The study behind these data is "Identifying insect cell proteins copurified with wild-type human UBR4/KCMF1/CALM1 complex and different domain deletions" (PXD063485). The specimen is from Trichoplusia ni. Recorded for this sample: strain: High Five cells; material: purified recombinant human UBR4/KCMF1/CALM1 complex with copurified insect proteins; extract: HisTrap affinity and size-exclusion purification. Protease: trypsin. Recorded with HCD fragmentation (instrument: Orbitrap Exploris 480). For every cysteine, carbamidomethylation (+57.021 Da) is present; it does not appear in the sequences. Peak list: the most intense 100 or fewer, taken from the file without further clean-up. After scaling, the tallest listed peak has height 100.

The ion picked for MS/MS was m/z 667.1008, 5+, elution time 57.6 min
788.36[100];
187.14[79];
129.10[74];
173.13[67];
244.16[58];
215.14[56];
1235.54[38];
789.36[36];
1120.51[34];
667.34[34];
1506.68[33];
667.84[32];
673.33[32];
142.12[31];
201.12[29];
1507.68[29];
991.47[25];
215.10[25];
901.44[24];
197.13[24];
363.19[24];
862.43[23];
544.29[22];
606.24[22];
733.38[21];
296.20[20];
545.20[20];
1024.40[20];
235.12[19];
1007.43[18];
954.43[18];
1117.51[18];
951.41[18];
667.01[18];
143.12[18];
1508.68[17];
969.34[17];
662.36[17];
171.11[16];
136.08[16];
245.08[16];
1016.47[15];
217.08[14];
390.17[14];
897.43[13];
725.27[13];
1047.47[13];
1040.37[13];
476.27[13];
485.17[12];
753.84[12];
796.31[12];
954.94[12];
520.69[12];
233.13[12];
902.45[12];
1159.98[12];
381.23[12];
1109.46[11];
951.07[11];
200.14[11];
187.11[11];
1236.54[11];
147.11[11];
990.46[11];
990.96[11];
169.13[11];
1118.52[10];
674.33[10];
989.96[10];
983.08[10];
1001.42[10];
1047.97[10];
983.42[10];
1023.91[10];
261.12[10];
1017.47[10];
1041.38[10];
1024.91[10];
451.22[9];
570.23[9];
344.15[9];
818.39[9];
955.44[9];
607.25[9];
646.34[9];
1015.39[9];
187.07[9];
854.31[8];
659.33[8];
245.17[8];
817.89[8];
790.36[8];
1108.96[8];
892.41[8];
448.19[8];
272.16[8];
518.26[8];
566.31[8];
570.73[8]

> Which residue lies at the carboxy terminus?
Lysine (K)

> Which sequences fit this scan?
ITVAPHQSCDEDADSAKPYETDIDEYHPK
Confidence: 0.99

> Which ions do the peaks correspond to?
788.36 y6; 187.14 a2; 129.10 y1-H2O; 244.16 y2; 215.14 b2; 789.36 y6 M+1; 1506.68 y12; 673.33 y5; 1507.68 y12 M+1; 901.44 y7; 197.13 b2-H2O; 544.29 y4; 606.24 internal-PYETD; 296.20 b3-H2O; 545.20 internal-DEYH; 954.43 y16^2+; 1117.51 y9; 1508.68 y12 M+2; 136.08 imm Y; 1016.47 y8; 390.17 internal-PYE; 725.27 internal-PHQSCD; 1047.47 y18^2+; 753.84 y12^2+; 954.94 y16^2+ M+1; 902.45 y7 M+1; 381.23 y3; 147.11 y1; 990.46 y17^2+ M+1; 990.96 y17^2+ M+2; 1118.52 y9 M+1; 674.33 y5 M+1; 989.96 y17^2+; 983.08 y25^3+; 1047.97 y18^2+ M+1; 983.42 y25^3+ M+1; 1017.47 y8 M+1; 451.22 y7^2+; 344.15 internal-DID; 818.39 y13^2+ M+1; 955.44 y16^2+ M+2; 607.25 internal-PYETD M+1; 245.17 y2 M+1; 817.89 y13^2+; 790.36 y6 M+2; 272.16 internal-TVA; 518.26 internal-KPYE

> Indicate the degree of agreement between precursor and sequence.
The mass error is +1.6 ppm, as the calculated m/z is 667.0997.